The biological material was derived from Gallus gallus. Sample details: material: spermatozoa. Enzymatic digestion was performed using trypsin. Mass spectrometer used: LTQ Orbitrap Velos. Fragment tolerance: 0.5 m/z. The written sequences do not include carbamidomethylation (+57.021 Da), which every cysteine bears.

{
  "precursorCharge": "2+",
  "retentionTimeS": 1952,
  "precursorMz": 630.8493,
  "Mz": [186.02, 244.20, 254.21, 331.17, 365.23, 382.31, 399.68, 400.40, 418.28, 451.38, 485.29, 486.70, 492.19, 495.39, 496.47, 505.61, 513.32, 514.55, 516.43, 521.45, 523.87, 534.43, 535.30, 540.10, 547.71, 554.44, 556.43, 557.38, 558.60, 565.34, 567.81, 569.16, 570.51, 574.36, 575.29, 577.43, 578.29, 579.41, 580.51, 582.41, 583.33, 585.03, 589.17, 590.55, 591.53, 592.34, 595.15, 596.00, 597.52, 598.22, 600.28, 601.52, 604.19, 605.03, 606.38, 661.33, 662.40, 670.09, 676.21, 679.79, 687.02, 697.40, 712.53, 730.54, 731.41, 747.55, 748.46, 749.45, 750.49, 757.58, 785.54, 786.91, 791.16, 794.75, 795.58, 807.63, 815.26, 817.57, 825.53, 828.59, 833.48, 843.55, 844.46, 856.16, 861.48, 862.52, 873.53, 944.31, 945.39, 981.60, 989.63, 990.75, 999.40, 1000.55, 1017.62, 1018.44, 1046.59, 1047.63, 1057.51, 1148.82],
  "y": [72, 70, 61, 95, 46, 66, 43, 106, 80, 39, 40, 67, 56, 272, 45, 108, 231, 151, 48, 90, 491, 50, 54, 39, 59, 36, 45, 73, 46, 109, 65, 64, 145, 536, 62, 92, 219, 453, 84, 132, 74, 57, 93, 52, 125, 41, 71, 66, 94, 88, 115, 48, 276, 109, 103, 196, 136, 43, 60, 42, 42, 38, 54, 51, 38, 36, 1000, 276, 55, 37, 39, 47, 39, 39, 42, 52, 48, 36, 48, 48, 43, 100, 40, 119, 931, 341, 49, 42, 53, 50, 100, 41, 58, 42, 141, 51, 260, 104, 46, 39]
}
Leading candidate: LTGKLSGWSSPK
Posterior probability: 99%
Precursor error: -2.6 ppm | Species: Gallus gallus | Measured neutral mass: 1259.684 Da
Assigned peaks:
254.21 b3-H2O
331.17 y3
382.31 b4-H2O
400.40 b4
418.28 y4
485.29 a5
495.39 b5-H2O or y9++
513.32 b5
523.87 y10++
574.36 y11++
582.41 b6-H2O
600.28 b6
604.19 y5
605.03 y5 iso1
661.33 y6
748.46 y7
749.45 y7 iso1
825.53 b8-H2O
843.55 b8
861.48 y8
862.52 y8 iso1
989.63 y9
990.75 y9 iso1
1017.62 b10
1018.44 b10 iso1
1046.59 y10
1047.63 y10 iso1